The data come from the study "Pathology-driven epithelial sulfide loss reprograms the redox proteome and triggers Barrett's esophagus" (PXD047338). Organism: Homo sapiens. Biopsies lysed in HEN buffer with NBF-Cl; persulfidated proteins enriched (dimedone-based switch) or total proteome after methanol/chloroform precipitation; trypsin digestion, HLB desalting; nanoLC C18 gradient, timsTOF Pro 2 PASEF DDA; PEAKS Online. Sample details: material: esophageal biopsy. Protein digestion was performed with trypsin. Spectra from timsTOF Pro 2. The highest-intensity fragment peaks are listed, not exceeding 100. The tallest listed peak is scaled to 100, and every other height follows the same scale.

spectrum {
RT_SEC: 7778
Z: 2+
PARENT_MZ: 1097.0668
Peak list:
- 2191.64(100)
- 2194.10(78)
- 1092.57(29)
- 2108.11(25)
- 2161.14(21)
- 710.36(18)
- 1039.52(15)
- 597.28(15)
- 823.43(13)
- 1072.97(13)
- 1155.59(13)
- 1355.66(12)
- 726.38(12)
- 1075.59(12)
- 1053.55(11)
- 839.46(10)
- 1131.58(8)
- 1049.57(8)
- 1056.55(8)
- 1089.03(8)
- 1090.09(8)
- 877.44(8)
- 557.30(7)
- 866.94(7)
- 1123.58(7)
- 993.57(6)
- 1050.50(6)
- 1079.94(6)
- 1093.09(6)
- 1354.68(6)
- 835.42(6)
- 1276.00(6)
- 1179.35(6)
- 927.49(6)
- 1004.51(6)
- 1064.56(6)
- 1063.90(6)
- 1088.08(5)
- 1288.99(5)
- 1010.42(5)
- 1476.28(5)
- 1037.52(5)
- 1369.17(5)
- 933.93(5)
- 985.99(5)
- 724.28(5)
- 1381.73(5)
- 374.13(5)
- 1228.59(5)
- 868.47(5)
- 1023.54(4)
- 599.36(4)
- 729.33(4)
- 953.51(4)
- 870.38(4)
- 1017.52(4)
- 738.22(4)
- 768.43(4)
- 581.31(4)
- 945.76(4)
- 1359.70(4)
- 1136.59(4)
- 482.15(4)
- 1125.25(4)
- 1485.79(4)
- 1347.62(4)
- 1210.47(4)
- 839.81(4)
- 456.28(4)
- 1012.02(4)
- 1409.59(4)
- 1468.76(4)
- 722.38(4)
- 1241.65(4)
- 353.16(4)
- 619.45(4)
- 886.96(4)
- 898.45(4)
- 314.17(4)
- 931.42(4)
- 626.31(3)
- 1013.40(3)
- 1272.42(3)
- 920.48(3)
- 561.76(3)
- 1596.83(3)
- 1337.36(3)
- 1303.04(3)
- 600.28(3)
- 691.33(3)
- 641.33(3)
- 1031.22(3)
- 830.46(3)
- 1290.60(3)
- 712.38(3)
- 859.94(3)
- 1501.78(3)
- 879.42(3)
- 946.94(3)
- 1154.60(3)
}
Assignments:
* 597.28 = y5+
* 710.36 = y6+
* 726.38 = b7+
* 839.46 = b8+
* 1012.02 = y18++
* 1037.52 = b10-H2O+
* 1039.52 = y9+
* 1088.08 = precursor-H2O++
* 1136.59 = b11-H2O+
* 1154.60 = b11+
* 1241.65 = b12+
* 1354.68 = y12+
* 1596.83 = b15+
Top hit: VAALENQISEVSELLGTYEK (90%)
Modifications: none
Molecular formula: C96H157N23O35
Theoretical neutral mass: 2192.1212 Da
Error: -1.0 ppm
Share of listed intensity explained: 13%
Bond coverage: 7 of 19
Source protein: GRIP and coiled-coil domain-containing protein 1 (GCC1, Q96CN9)
Neutral mass: 2192.119 Da
Order not fixed by the main ion series: V1-A2, A3-Q7, S9-V11, E13-L14, G16-K20